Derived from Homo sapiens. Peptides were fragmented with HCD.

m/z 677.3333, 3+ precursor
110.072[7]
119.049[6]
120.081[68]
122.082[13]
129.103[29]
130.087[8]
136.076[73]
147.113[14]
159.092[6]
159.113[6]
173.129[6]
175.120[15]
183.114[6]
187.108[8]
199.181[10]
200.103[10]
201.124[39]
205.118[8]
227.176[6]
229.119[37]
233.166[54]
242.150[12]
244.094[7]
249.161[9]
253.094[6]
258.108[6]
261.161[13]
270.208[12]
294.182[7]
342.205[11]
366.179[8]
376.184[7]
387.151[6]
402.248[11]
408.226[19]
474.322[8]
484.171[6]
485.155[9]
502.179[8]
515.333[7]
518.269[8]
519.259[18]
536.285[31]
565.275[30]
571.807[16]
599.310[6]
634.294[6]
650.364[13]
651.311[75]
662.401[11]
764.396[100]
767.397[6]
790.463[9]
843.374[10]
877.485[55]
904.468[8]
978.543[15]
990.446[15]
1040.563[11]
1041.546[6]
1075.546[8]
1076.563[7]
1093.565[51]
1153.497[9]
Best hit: DLLQEEDFYILDQGGFK (99%)
PTMs: none | Calculated mass: 2028.9680 Da | Intensity explained: 60% | Bond coverage: 12 of 16 | Source protein: Villin-like protein (VILL, O15195) | Species: Homo sapiens
Marked peaks: 147.113 (y1), 294.182 (y2), 408.226 (y4), 536.285 (y5), 651.311 (y6), 764.396 (y7), 877.485 (y8), 229.119 (b2), 342.205 (b3), 599.310 (b5), 843.374 (b7), 990.446 (b8), 129.103 (y1-H2O), 130.087 (y1-NH3), 519.259 (y5-NH3), 201.124 (a2), 199.181 (internal LL-CO), 227.176 (internal LL), 242.150 (internal LQ), 244.094 (internal DQ), 258.108 (internal QE), 387.151 (internal QEE), 502.179 (internal QEED), 120.081 (immonium F), 136.076 (immonium Y)